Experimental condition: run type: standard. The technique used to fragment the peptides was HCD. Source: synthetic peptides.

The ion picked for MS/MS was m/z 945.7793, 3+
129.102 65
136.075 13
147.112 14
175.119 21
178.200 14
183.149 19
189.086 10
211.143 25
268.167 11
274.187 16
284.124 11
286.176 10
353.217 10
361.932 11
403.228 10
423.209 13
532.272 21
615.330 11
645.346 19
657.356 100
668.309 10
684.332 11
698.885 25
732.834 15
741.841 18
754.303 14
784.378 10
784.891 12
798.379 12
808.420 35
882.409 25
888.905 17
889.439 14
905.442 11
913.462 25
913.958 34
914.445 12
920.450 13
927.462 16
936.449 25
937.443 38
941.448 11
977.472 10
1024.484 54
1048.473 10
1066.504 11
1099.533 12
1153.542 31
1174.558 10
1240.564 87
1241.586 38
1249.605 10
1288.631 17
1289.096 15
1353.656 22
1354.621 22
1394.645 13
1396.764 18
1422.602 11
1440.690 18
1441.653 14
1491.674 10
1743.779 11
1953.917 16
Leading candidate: KMYSEDKPLSSESLSESEYIEEVR
Probability: 99%
Mods: none
Molecular formula: C121H191N29O47S
Matched intensity: 38%
Precursor neutral mass: 2834.316 Da
Peak annotations:
129.102 65 ?
136.075 13 Imm-Y
147.112 14 ?
175.119 21 y1
178.200 14 ?
183.149 19 ?
189.086 10 ?
211.143 25 ?
268.167 11 ?
274.187 16 y2
284.124 11 ?
286.176 10 ?
353.217 10 ?
361.932 11 ?
403.228 10 y3
423.209 13 b3
532.272 21 y4
615.330 11 ?
645.346 19 y5
657.356 100 ?
668.309 10 ?
684.332 11 ?
698.885 25 ?
732.834 15 b13-18^2+
741.841 18 b13^2+
754.303 14 b6
784.378 10 ?
784.891 12 ?
798.379 12 b14^2+
808.420 35 y6
882.409 25 b7
888.905 17 ?
889.439 14 ?
905.442 11 ?
913.462 25 ?
913.958 34 ?
914.445 12 ?
920.450 13 y7-17
927.462 16 ?
936.449 25 ?
937.443 38 ?
941.448 11 ?
977.472 10 y17^2+
1024.484 54 y8
1048.473 10 ?
1066.504 11 ?
1099.533 12 ?
1153.542 31 y9
1174.558 10 ?
1240.564 87 y10
1241.586 38 ?
1249.605 10 ?
1288.631 17 ?
1289.096 15 ?
1353.656 22 y11
1354.621 22 ?
1394.645 13 ?
1396.764 18 ?
1422.602 11 ?
1440.690 18 y12
1441.653 14 ?
1491.674 10 ?
1743.779 11 y15
1953.917 16 y17